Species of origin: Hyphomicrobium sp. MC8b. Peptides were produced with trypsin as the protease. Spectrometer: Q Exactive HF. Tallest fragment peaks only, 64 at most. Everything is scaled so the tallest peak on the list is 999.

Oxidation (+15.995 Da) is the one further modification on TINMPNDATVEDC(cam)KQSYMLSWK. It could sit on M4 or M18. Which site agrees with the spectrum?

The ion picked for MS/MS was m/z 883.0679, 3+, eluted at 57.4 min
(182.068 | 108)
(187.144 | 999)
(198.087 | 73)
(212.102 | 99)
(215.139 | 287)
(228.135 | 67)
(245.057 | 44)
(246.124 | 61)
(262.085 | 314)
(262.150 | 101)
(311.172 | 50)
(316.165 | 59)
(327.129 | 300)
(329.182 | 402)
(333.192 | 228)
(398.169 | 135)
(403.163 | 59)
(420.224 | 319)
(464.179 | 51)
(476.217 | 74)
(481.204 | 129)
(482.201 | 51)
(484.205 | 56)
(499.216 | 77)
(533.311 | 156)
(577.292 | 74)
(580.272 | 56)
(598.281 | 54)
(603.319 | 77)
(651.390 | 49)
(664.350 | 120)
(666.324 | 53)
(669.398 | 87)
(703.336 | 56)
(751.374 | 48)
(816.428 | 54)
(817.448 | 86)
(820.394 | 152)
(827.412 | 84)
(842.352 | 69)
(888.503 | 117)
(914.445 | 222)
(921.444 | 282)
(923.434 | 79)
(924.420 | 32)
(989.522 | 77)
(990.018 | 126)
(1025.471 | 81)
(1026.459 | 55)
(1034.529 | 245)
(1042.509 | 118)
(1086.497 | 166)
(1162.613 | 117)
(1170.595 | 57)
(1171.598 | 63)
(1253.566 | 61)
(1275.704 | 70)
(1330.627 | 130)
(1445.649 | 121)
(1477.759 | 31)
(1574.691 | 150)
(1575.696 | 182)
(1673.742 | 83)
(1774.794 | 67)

The modification must be on M4, not on M18, to fit y7 at 914.445, y18(2+) at 1086.497 and y12 at 1574.691. The site of modification is M4; the peptide is TINM(ox)PNDATVEDC(cam)KQSYMLSWK.

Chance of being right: 0.99
Annotation: y2 (333.192); y3 (420.224); y4 (533.311); y5 (664.350); y6 (827.412); y7 (914.445); y8 (1042.509); y9 (1170.595); y10 (1330.627); y11 (1445.649); y12 (1574.691); y13 (1673.742); y14 (1774.794); y15(2+) (923.434); y18(2+) (1086.497); b2 (215.139); b3 (329.182); b4 (476.217); y2-NH3 (316.165); y8-NH3 (1025.471); y9-NH3(2+) (577.292); b3-H2O (311.172); b12-CH4SO (1253.566); a2 (187.144); internal PN (212.102); internal IN (228.135); internal NM(ox) (262.085); internal PND (327.129); internal PNDA (398.169); internal PNDAT (499.216); internal PNDATV (598.281); y9 M+1 (1171.598); y12 M+1 (1575.696)